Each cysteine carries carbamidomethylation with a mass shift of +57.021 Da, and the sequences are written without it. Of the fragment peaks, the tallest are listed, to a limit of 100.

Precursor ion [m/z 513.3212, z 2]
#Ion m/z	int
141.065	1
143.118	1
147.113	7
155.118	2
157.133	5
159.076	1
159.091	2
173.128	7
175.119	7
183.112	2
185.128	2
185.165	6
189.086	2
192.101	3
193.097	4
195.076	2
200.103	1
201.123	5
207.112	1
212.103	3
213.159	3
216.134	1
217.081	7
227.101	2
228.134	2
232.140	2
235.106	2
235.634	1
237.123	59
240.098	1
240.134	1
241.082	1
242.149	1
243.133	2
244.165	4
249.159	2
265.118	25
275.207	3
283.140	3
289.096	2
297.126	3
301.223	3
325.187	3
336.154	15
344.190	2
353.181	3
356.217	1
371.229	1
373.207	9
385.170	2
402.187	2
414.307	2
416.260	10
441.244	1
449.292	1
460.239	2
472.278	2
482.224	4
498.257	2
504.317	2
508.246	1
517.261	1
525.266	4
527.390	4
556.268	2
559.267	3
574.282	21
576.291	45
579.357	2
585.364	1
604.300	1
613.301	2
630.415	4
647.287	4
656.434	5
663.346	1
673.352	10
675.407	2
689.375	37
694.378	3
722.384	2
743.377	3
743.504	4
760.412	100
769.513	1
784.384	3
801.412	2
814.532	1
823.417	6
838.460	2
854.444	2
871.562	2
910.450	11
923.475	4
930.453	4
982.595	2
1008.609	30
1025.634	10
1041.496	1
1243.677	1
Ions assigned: -
Rank 1: not identified
Measured neutral mass: 1024.628 Da

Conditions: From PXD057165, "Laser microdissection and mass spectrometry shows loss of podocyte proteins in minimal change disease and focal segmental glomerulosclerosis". Organism of origin: Homo sapiens. Sample conditions: material: kidney glomeruli (laser-microdissected, FFPE biopsy); clinical group: membranous nephropathy. Digestion protease: trypsin. MS/MS acquired on Q Exactive.